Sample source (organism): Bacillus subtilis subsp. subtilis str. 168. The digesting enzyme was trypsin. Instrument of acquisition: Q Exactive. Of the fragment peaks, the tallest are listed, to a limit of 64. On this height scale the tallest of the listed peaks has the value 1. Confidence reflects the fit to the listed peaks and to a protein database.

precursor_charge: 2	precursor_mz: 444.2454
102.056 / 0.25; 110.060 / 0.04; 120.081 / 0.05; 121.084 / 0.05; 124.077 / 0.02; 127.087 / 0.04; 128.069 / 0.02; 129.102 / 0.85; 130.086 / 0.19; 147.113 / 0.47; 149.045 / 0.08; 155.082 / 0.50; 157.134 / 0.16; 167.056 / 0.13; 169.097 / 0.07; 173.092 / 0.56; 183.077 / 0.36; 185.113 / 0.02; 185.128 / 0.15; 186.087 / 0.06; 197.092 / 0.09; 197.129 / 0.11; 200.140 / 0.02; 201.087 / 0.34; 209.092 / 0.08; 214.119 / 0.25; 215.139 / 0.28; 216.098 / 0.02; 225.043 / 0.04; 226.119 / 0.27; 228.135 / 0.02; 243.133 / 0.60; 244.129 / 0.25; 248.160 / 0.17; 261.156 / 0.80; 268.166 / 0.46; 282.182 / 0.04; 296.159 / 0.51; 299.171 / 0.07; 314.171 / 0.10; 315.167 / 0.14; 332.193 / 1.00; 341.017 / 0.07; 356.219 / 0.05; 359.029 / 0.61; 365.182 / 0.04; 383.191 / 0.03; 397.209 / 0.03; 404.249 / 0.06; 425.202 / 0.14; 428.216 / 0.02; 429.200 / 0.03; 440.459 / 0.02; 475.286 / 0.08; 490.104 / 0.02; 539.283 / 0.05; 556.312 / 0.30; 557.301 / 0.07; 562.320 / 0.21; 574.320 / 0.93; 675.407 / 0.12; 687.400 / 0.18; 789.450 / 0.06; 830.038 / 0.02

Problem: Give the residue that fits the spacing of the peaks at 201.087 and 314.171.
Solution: That is a gap of 113.084, so it matches leucine or isoleucine (L/I) (residue mass 113.084).

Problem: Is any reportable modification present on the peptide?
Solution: Negative.

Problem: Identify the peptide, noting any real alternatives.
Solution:
- EAIEIANK: 99%

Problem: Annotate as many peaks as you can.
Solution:
102.056 a1
129.102 y1-H2O
130.086 y1-NH3
147.113 y1
157.134 internal AI-CO
173.092 a2
183.077 b2-H2O
185.128 internal AI
186.087 internal AN
201.087 b2
215.139 internal IE-CO
243.133 internal IE
244.129 y2-NH3
261.156 y2
296.159 b3-H2O
299.171 internal IAN
314.171 b3
315.167 y3-NH3
332.193 y3
356.219 internal IEI
425.202 b4-H2O
428.216 internal EIAN
556.312 y5-H2O
574.320 y5
687.400 y6

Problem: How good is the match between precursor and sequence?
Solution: The error is +0.3 ppm, given a calculated m/z of 444.2453.